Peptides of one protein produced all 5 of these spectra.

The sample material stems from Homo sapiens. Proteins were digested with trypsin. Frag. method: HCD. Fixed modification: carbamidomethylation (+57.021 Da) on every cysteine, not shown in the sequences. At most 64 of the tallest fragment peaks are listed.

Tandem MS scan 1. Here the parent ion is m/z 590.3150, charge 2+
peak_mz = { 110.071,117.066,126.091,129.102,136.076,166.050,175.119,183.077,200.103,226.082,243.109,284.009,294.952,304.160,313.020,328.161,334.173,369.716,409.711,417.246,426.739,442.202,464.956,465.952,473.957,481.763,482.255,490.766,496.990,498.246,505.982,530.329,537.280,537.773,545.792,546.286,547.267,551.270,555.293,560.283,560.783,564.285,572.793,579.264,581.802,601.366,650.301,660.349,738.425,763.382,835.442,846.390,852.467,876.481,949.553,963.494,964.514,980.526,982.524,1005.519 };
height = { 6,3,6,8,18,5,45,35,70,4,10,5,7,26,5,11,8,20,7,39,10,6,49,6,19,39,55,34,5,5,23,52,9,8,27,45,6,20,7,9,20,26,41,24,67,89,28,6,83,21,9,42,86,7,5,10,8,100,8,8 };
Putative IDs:
1) AQQNHALLER	very high
Peaks accounted for: 980.526 (y8) | 601.366 (y5) | 852.467 (y7) | 738.425 (y6) | 200.103 (b2) | 581.802 (parent-17^2+) | 482.255 (y8-17^2+) | 530.329 (y4) | 175.119 (y1) | 546.286 (y9-17^2+) | 481.763 (y8-18^2+) | 417.246 (y3) | 183.077 (b2-17) | 490.766 (y8^2+) | 650.301 (b6) | 545.792 (y9-18^2+) | 304.160 (y2) | 579.264 (b5) | 763.382 (b7) | 369.716 (y6^2+) | 551.270 (a5) | 328.161 (b3) | 243.109 (int(QN)) | 426.739 (y7^2+) | 963.494 (y8-17) | 835.442 (y7-17) | 1005.519 (b9) | 442.202 (b4) | 110.071 (imm. H)

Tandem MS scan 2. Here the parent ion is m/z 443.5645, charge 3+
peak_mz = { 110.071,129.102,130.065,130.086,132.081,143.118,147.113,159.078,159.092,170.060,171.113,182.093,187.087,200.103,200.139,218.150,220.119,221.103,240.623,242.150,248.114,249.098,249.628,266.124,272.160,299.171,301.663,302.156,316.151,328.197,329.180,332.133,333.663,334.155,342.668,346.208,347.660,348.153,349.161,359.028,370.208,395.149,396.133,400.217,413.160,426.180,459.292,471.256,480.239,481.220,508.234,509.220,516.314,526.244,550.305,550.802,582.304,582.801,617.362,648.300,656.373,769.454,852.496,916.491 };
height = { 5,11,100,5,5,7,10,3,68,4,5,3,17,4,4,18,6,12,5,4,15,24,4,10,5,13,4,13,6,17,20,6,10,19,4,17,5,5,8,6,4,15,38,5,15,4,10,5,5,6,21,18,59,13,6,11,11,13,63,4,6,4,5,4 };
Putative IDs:
1) QHM(ox)LWTGIQAK	very high
Peaks accounted for: 159.092 (imm. W) | 617.362 (y6) | 516.314 (y5) | 396.133 (b3-17) | 249.098 (b2-17) | 508.234 (b4-18) | 329.180 (y3-17) | 509.220 (b4-17) | 218.150 (y2) | 328.197 (y3-18) | 346.208 (y3) | 413.160 (b3) | 248.114 (b2-18) | 395.149 (b3-18) | 526.244 (b4) | 299.171 (int(GIQ)) | 129.102 (y1-18) | 459.292 (y4) | 147.113 (y1) | 266.124 (b2) | 349.161 (b3-64) | 143.118 (int(GI-28)) | 400.217 (int(TGIQ)) | 130.086 (y1-17) | 272.160 (int(TGI)) | 171.113 (int(GI)) | 348.153 (b5-17^2+) | 347.660 (b5-18^2+) | 110.071 (imm. H) | 200.103 (int(QA)) | 242.150 (int(IQ)) | 370.208 (int(GIQA)) | 200.139 (y2-18) | 159.078 (int(TG))

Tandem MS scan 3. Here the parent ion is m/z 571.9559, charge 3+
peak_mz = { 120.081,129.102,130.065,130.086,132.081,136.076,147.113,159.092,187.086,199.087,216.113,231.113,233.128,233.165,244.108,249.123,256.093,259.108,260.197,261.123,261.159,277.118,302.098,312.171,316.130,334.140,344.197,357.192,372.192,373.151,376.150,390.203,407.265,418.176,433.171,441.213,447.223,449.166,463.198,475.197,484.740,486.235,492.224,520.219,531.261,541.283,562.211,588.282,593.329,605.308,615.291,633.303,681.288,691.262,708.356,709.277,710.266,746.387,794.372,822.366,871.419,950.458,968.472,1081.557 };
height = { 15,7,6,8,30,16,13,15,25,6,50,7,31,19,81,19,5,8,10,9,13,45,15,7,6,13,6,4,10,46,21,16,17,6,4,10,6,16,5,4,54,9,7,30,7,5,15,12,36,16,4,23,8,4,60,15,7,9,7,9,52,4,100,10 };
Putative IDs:
1) GWEFILPYDGEFIK	very high
Peaks accounted for: 968.472 (y8) | 244.108 (b2) | 708.356 (y6) | 484.740 (y8^2+) | 871.419 (y7) | 216.113 (a2) | 373.151 (b3) | 277.118 (int(EF)) | 593.329 (y5) | 233.128 (int(PY-28)) | 520.219 (b4) | 633.303 (b5) | 376.150 (int(PYD)) | 233.165 (int(FI-28)) | 249.123 (int(EF-28)) | 407.265 (y3) | 605.308 (a5) | 449.166 (int(DGEF)) | 136.076 (imm. Y) | 390.203 (int(EFI)) | 302.098 (int(DGE)) | 562.211 (int(PYDGE)) | 120.081 (imm. F) | 159.092 (imm. W) | 334.140 (int(GEF)) | 147.113 (y1) | 261.159 (int(FI)) | 372.192 (int(EFI-18)) | 260.197 (y2) | 1081.557 (y9) | 261.123 (int(PY)) | 746.387 (b6) | 130.086 (y1-17) | 259.108 (int(EF-18)) | 492.224 (a4) | 129.102 (y1-18) | 447.223 (int(GEFI)) | 316.130 (int(WE)) | 463.198 (int(WEF)) | 541.283 (y9^2+) | 433.171 (int(PYDG)) | 615.291 (b5-18) | 950.458 (y8-18)

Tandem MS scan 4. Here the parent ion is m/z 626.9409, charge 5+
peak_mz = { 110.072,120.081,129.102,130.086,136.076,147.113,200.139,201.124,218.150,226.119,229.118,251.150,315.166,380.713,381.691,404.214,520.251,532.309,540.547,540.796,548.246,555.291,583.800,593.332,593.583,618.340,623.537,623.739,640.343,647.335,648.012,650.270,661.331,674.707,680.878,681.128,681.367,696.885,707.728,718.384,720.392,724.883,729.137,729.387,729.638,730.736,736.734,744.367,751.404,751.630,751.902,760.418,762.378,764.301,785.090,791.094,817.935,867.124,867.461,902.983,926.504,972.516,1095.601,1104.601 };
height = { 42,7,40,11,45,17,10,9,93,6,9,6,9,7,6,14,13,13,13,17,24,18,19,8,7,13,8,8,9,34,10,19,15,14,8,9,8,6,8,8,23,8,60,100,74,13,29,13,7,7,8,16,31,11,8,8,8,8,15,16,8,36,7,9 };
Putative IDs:
1) (pyro)-QGELHLTPLHGILQLRPSFSYLDKADAK	very high
Peaks accounted for: 218.150 (y2) | 136.076 (imm. Y) | 110.072 (imm. H) | 129.102 (y1-18) | 972.516 (b9) | 647.335 (y6) | 762.378 (b7) | 736.734 (b20^3+) | 548.246 (b5) | 720.392 (y19^3+) | 583.800 (b11^2+) | 555.291 (b10^2+) | 147.113 (y1) | 760.418 (y7) | 867.461 (b23^3+ isotope) | 661.331 (b6) | 404.214 (y4) | 674.707 (y18^3+) | 532.309 (y5) | 520.251 (a5) | 744.367 (b7-18) | 130.086 (y1-17) | 200.139 (y2-18) | 229.118 (int(LD)) | 1104.601 (b20^2+) | 201.124 (y2-17) | 640.343 (b12^2+) | 315.166 (y3-18) | 623.537 (parent-17^5+) | 707.728 (b19^3+) | 926.504 (y16^2+) | 593.332 (y26^5+) | 791.094 (b21^3+) | 623.739 (parent-17^5+ isotope) | 867.124 (b23^3+) | 751.902 (b14-18^2+) | 1095.601 (b20-18^2+) | 120.081 (imm. F) | 380.713 (y7^2+) | 696.885 (b13^2+) | 251.150 (int(LH)) | 381.691 (b7^2+)

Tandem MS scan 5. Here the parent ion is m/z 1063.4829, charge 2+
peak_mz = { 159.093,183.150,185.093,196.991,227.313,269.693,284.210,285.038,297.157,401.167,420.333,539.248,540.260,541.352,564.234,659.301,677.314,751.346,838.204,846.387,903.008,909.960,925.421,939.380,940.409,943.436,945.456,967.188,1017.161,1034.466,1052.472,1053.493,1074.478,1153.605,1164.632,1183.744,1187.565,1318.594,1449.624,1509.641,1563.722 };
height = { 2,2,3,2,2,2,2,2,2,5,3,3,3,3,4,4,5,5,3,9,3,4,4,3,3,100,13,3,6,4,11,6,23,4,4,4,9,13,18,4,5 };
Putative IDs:
1) SPSEYLMMLMPPSQEEEK	very high
Peaks accounted for: 943.436 (y8) | 1074.478 (y9) | 1449.624 (y12) | 1318.594 (y11) | 1052.472 (b9) | 1187.565 (y10) | 846.387 (y7) | 677.314 (b6) | 401.167 (b4) | 925.421 (y8-18) | 659.301 (b6-18) | 1034.466 (b9-18) | 564.234 (b5) | 939.380 (b8) | 539.248 (int(PPSQE)) | 185.093 (b2)

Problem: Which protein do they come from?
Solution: DNA-directed RNA polymerase III subunit RPC5 (POLR3E, Q9NVU0).

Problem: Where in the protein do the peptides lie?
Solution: QGELHLTPLHGILQLRPSFSYLDKADAK (121-148), SPSEYLMMLMPPSQEEEK (241-258), GWEFILPYDGEFIK (397-410), QHMLWTGIQAK (419-429), AQQNHALLER (468-477).

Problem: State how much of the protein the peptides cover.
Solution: Coverage = 81/708 residues = 11%.